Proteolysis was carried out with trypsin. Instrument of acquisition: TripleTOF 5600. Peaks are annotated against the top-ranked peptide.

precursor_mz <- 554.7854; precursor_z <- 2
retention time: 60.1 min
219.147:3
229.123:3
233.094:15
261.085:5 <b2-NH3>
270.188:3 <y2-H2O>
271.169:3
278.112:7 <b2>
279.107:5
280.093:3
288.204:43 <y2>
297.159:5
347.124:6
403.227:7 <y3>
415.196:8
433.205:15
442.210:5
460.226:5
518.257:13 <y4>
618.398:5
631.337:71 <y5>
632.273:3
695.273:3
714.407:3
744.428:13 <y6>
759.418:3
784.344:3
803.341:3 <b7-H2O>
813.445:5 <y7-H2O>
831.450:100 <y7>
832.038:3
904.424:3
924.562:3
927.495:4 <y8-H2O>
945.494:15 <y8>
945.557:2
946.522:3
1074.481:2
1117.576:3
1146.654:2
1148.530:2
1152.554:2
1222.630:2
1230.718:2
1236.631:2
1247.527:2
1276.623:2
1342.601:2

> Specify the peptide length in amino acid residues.
Length: 9 residues.

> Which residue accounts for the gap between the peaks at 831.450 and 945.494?
Between the peaks lies a gap of 114.044, matching asparagine (N), for which the residue mass is 114.043.

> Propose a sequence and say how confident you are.
YNSILDDLR [very strong, 99%]